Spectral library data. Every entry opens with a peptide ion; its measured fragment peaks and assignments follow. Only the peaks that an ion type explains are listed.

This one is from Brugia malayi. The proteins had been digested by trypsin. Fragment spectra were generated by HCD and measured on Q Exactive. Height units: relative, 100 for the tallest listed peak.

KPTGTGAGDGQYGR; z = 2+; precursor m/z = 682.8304
101.071|6 <Imm-Q>
101.108|5 <a1>
112.087|8 <Imm-R-NH3>
129.066|9 <internal GA>
136.076|28 <Imm-Y>
141.066|10 <internal TG-H2O>
158.092|21 <y1-NH3>
159.076|10 <internal TG>
171.113|28 <internal PT-CO>
175.119|27 <y1>
181.097|7 <internal PT-H2O>
186.087|16 <internal GQ>
198.087|10 <internal GTG-H2O>
199.108|16 <internal PT>
208.144|6 <b2-H2O>
209.128|33 <b2-NH3>
215.114|12 <y2-NH3>
216.097|6 <internal GTG>
226.155|44 <b2>
232.140|11 <y2>
238.118|9 <internal PTG-H2O>
256.129|6 <internal PTG>
301.114|7 <internal DGQ>
378.177|11 <y3-NH3>
395.203|7 <y3>
563.257|6 <y5-NH3>
580.283|100 <y5>
609.780|7 <y13-H2O++>
618.784|22 <y13++>
673.824|56 <precursor-H2O++>
752.329|16 <y7>
785.379|14 <b9>
823.367|12 <y8>
880.387|38 <y9>
981.437|7 <y10>
1038.458|33 <y11>
1121.494|13 <y12-H2O>
1139.508|42 <y12>
1236.562|34 <y13>
Posterior probability: 99%

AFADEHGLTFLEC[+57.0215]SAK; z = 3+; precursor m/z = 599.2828
102.055|2 <Imm-E>
110.071|24 <Imm-H>
120.081|100 <Imm-F>
129.102|9 <y1-H2O>
130.086|5 <y1-NH3>
133.043|3 <Imm-C(cam)>
147.112|6 <y1>
187.071|2 <internal AD>
191.117|37 <a2>
195.087|4 <internal HG>
200.139|1 <y2-H2O>
201.123|4 <y2-NH3>
215.139|2 <internal LT>
218.149|3 <y2>
219.112|8 <b2>
221.128|4 <internal TF-CO>
243.133|2 <internal LE>
249.097|5 <internal EH-H2O>
249.123|4 <internal TF>
267.108|5 <internal EH>
305.181|4 <y3>
306.119|2 <internal EHG-H2O>
324.129|2 <internal EHG>
453.172|2 <internal ADEH>
465.211|6 <y4>
576.239|2 <y5-H2O>
594.253|7 <y5>
631.810|2 <y11++>
696.332|2 <y12++>
707.337|7 <y6>
753.845|2 <y13++>
780.356|2 <y14-H2O++>
789.364|18 <y14++>
854.403|4 <y7>
862.900|2 <y15++>
955.452|4 <y8>
1125.557|5 <y10>
Posterior probability: 99%

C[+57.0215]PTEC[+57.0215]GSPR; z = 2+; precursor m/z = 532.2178
102.055|18 <Imm-E>
112.087|12 <Imm-R-NH3>
133.042|84 <a1>
158.092|23 <y1-NH3>
167.081|14 <internal SP-H2O>
171.112|23 <internal PT-CO>
175.118|44 <y1>
181.096|12 <internal PT-H2O>
185.091|12 <internal SP>
199.107|14 <internal PT>
218.058|8 <internal C[+57.0215]G>
230.095|17 <a2>
240.079|13 <b2-H2O>
255.144|80 <y2-NH3>
258.089|23 <b2>
272.170|40 <y2>
287.078|8 <internal C[+57.0215]GS-H2O>
305.090|12 <internal C[+57.0215]GS>
341.126|9 <b3-H2O>
342.175|6 <y3-NH3>
359.137|19 <b3>
359.202|10 <y3>
398.212|9 <y4-H2O>
416.223|54 <y4>
452.201|35 <y8++>
470.168|8 <b4-H2O>
488.178|8 <b4>
523.210|66 <precursor-H2O++>
559.227|11 <y5-NH3>
576.253|100 <y5>
687.283|15 <y6-H2O>
705.294|54 <y6>
788.335|13 <y7-H2O>
806.341|89 <y7>
903.393|20 <y8>
Posterior probability: 99%

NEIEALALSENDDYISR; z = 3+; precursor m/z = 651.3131
102.055|74 <Imm-E>
136.075|100 <Imm-Y>
157.133|31 <internal AL-CO>
158.092|21 <y1-NH3>
173.091|19 <internal EA-CO>
173.128|24 <internal LS-CO>
175.118|63 <y1>
183.112|19 <internal LS-H2O>
185.128|33 <internal AL>
189.086|17 <internal SE-CO>
199.070|38 <internal SE-H2O>
201.086|27 <internal EA>
201.122|31 <internal LS>
215.138|51 <internal EI-CO>
216.097|58 <a2>
217.081|33 <internal SE>
226.081|43 <b2-H2O>
230.076|17 <internal ND>
243.132|41 <internal EI>
244.092|79 <b2>
245.123|19 <y2-NH3>
262.150|53 <y2>
296.159|21 <internal IEA-H2O>
314.170|36 <internal IEA>
357.175|48 <b3>
375.233|33 <y3>
486.216|16 <b4>
538.295|72 <y4>
557.255|26 <b5>
653.321|61 <y5>
670.337|27 <b6>
724.348|17 <b7-NH3>
741.374|44 <b7>
768.349|31 <y6>
865.367|22 <y7-NH3>
882.391|72 <y7>
1011.432|34 <y8>
1098.465|47 <y9>
Posterior probability: 99%

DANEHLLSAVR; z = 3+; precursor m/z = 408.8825
102.055|9 <Imm-E>
110.071|100 <Imm-H>
112.087|7 <Imm-R-NH3>
158.092|17 <y1-NH3>
159.076|89 <a2>
169.060|5 <b2-H2O>
173.128|6 <internal LS-CO>
175.118|49 <y1>
183.112|7 <internal LS-H2O>
187.070|12 <b2>
199.180|35 <internal LL-CO>
201.123|6 <internal LS>
223.154|8 <internal HL-CO>
227.174|11 <internal LL>
249.097|22 <internal EH-H2O>
251.149|11 <internal HL>
257.160|16 <y2-NH3>
258.144|9 <internal SAV>
267.108|8 <internal EH>
274.186|13 <y2>
345.223|14 <y3>
363.139|15 <internal NEH-H2O>
381.149|14 <internal NEH>
398.243|15 <y7++>
432.254|70 <y4>
453.759|6 <y8-H2O++>
511.272|7 <y9-NH3++>
519.786|26 <y9++>
545.338|52 <y5>
555.304|5 <y10++>
658.422|39 <y6>
680.295|6 <b6>
795.479|13 <y7>
Posterior probability: 99%